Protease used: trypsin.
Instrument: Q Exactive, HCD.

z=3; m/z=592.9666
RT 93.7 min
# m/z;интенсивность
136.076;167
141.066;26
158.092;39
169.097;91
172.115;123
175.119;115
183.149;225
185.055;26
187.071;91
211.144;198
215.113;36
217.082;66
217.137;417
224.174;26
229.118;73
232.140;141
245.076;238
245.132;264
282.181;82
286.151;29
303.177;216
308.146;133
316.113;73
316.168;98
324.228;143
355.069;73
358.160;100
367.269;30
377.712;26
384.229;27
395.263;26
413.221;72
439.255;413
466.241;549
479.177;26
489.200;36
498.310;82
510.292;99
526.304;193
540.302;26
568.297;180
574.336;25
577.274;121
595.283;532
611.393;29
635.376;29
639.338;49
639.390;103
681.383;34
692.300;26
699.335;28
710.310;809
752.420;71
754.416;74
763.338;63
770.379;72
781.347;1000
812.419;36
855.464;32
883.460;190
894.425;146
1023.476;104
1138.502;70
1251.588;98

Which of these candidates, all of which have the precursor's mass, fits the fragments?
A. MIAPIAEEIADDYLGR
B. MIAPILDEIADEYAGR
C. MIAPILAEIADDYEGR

B

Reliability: 0.99
What each peak is: [(136.08, "imm. Y"), (158.09, "y1-NH3"), (169.10, "int(AP)"), (175.12, "y1"), (183.15, "int(PI-CO)"), (187.07, "int(AD)"), (211.14, "int(PI)"), (215.11, "y2-NH3"), (217.08, "int(DE-CO)"), (217.14, "a2"), (229.12, "int(LD)"), (232.14, "y2"), (245.08, "int(DE)"), (245.13, "b2"), (282.18, "int(IAP)"), (286.15, "y3-NH3"), (303.18, "y3"), (316.11, "int(ADE)"), (316.17, "b3"), (324.23, "int(PIL)"), (358.16, "int(LDE)"), (395.26, "int(IAPI)"), (413.22, "b4"), (439.26, "int(PILD)"), (466.24, "y4"), (479.18, "int(ADEY)"), (498.31, "a5"), (526.30, "b5"), (568.30, "int(PILDE)"), (577.27, "y5-H2O"), (595.28, "y5"), (611.39, "a6"), (639.39, "b6"), (681.38, "int(PILDEI)"), (692.30, "y6-H2O"), (710.31, "y6"), (754.42, "b7"), (763.34, "y7-H2O"), (781.35, "y7"), (855.46, "a8"), (883.46, "b8"), (894.43, "y8"), (1023.48, "y9"), (1138.50, "y10"), (1251.59, "y11")]